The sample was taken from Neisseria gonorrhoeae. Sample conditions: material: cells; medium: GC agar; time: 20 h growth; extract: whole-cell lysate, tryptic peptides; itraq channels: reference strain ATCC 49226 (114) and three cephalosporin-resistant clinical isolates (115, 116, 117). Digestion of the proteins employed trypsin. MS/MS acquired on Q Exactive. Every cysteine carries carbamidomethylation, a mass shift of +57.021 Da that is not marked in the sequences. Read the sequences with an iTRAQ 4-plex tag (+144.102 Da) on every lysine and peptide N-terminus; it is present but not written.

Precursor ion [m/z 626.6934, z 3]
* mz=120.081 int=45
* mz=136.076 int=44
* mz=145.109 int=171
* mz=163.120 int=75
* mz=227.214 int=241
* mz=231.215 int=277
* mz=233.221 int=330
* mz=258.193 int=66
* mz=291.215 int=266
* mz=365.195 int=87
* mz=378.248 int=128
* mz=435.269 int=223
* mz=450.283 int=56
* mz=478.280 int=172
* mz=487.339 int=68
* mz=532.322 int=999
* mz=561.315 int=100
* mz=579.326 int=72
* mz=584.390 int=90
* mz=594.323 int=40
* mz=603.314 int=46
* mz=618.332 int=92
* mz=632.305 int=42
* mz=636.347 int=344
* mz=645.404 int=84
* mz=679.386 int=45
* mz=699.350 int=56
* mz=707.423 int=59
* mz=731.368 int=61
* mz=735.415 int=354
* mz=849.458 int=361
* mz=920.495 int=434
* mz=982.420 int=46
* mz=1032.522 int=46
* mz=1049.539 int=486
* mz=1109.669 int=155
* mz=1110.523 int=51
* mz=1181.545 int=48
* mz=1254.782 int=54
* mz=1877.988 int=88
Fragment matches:
y(4): 532.322
b(9): 1049.539
b(8): 920.495
b(7): 849.458
b(6): 735.415
b(5): 636.347
y(1): 291.215
y(3): 435.269
b(3): 478.280
cleaved tag: 145.109
y(2): 378.248
b(4)-H2O: 561.315
b(5)-H2O: 618.332
b(2): 365.195
y(5): 645.404
b(4): 579.326
a(6): 707.423
a(3): 450.283
b(9)-NH3: 1032.522
imm Y: 136.076
Suggested sequence: GYLTGVNAEIALPGSK
How sure: very strong, 99%
Modified residues: only the fixed ones; Calculated mass: 1877.0502 Da; Bond coverage: 13 of 15; Order not shown by the fragments: G1-Y2, I10-A11